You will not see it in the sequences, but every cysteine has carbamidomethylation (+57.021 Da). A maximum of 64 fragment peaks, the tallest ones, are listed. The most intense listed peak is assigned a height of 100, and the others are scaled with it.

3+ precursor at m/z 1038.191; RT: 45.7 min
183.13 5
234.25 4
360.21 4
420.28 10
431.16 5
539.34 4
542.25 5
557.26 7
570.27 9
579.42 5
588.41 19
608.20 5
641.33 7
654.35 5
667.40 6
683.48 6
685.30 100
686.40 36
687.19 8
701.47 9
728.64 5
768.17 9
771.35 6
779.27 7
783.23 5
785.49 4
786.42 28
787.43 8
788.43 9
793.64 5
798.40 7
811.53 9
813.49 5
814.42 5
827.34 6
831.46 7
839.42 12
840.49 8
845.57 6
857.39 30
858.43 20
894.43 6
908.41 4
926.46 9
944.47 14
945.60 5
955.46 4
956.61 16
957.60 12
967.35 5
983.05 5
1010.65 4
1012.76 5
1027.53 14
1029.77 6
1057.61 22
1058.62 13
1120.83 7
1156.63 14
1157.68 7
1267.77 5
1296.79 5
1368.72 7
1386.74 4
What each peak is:
mz,ion
183.13,b2-H2O
234.25,y2
420.28,y4
570.27,y6-H2O
588.41,y6
667.40,y7-H2O
685.30,y7
686.40,y7 isotope
701.47,b8
786.42,y8
787.43,y8 isotope
788.43,b9
827.34,b10-H2O
839.42,y9-H2O
845.57,b10
857.39,y9
858.43,y9 isotope
926.46,b11-H2O
944.47,b11
945.60,b11 isotope
956.61,y10
957.60,y10 isotope
1010.65,y11-NH3
1027.53,y11
1057.61,b12
1058.62,b12 isotope
1156.63,y12 or b13
1368.72,y14-H2O
1386.74,y14
Proposed sequence: ISGVSAEGSGVIVEGSSPITEEAVATPPAADSK
Match probability: 90%
Modifications: none; Chemical formula: C132H218N34O52; Explained intensity: 69%; Cleavages seen: 14 of 32; Neutral mass: 3111.551 Da

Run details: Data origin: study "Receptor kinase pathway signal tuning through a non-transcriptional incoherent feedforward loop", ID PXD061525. The sample was sourced from Arabidopsis thaliana. The sample: treatment: CLE45 peptide; material: roots; dose: 20 nM; time: 3 h treatment; extract: anti-GFP immunoprecipitate, gel lane 15-250 kDa. Digestion enzyme: trypsin. MS instrument: Orbitrap Fusion. The fragment scans are low resolution (about ±0.5 m/z).